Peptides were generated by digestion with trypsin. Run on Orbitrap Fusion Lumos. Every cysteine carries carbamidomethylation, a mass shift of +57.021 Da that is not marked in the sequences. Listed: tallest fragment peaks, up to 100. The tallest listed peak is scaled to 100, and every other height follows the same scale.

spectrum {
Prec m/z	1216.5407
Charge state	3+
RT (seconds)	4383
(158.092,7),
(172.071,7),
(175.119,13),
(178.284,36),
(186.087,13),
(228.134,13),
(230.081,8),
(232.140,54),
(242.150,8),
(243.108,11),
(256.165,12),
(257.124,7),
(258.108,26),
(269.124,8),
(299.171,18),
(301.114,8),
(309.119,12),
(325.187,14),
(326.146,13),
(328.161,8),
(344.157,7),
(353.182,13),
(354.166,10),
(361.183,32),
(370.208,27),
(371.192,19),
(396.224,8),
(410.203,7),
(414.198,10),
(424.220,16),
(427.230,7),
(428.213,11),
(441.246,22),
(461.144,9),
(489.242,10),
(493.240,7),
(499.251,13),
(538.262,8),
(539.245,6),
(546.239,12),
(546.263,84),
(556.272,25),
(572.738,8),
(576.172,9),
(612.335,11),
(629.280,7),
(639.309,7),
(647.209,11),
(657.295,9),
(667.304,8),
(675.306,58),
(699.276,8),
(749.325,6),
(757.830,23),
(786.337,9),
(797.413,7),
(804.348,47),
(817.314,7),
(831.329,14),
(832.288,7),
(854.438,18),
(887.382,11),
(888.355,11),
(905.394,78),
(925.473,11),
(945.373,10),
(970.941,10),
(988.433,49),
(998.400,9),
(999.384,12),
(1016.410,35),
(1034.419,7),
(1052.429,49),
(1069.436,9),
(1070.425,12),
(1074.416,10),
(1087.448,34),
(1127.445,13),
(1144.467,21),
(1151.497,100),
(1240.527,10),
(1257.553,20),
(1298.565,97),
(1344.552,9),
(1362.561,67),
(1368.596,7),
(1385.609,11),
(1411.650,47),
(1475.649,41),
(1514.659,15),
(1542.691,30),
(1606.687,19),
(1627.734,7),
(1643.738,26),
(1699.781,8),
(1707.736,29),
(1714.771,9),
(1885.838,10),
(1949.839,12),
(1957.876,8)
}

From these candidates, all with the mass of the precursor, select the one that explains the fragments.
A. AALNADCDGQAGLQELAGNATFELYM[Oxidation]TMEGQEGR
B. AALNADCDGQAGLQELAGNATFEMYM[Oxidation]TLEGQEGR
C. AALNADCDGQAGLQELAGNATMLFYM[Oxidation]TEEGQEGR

Option C. Ion types: b and y; matched: 22 for A, 22 for B and 27 for C.

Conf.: 99%
Peak labels:
158.09 y1-NH3
172.07 internal GN
175.12 y1
186.09 internal NA
228.13 internal LN
232.14 y2
242.15 internal LQ
243.11 internal AGN
256.17 b3
257.12 internal GQA
258.11 internal QE
299.17 internal ALN
301.11 internal NAD
344.16 y3-NH3
353.18 b4-NH3
361.18 y3
370.21 b4
371.19 internal LQE
414.20 internal LNAD
424.22 b5-NH3
428.21 internal GLQE
441.25 b5
461.14 internal NADC
489.24 y4
538.26 b6-H2O
539.25 b6-NH3
546.26 y5
556.27 b6
657.30 y6-H2O
675.31 y6
699.28 b7-NH3
786.34 y7-H2O
804.35 y7
831.33 b8
887.38 y8-H2O
888.36 b9
905.39 y8
988.43 y9-CH4SO
998.40 b10-H2O
999.38 b10-NH3
1016.41 b10
1034.42 y9-H2O
1052.43 y9
1069.44 b11-H2O
1070.43 b11-NH3
1087.45 b11
1127.45 b12-NH3
1144.47 b12
1151.50 y10-CH4SO
1240.53 b13-NH3
1257.55 b13
1298.57 y11-CH4SO
1344.55 y11-H2O
1362.56 y11
1368.60 b14-NH3
1385.61 b14
1411.65 y12-CH4SO
1475.65 y12
1514.66 b15
1542.69 y13-CH4SO
1606.69 y13
1627.73 b16
1643.74 y14-CH4SO
1707.74 y14
1714.77 y15-CH4SO
1885.84 y17-CH4SO
1949.84 y17